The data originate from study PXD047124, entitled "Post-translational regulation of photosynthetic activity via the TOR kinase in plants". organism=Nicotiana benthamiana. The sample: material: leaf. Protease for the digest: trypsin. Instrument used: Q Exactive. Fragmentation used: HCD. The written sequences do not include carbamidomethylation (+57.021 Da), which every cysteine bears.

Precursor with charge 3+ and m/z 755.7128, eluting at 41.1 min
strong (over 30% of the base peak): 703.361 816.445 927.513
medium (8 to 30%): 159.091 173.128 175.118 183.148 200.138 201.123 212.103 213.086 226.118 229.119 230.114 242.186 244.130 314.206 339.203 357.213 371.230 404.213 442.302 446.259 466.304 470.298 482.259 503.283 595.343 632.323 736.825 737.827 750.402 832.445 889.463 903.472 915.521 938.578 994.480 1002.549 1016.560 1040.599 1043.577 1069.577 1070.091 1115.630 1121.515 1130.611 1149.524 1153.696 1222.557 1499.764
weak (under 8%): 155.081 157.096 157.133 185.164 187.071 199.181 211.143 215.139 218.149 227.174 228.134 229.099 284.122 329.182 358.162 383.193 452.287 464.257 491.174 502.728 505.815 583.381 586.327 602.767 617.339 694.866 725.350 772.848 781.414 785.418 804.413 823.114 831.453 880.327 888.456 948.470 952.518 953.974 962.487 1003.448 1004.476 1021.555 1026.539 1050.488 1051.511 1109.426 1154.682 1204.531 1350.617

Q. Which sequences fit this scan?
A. KLPMFGCTDATQVLAEVGEAK [very high]

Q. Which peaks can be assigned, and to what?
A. y2-H2O 200.138 | y2-NH3 201.123 | y2 218.149 | b2 242.186 | y3-H2O 329.182 | y4 404.213 | y5 503.283 | b5 617.339 | y6 632.323 | y7 703.361 | b13^2 725.350 | y8 816.445 | y9 915.521 | y10-NH3 1026.539 | y10 1043.577 | b20-NH3^2 1051.511 | b10 1121.515 | b11 1222.557 | b12 1350.617

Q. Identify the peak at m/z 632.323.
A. The peak at m/z 632.323 belongs to y6, i.e. the last 6 residues (EVGEAK), charge 1+.

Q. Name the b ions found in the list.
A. b2, b5, b10, b11, b12 and b13.

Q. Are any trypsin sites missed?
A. 1, after K1.

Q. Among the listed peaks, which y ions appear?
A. y2, y4, y5, y6, y7, y8, y9 and y10.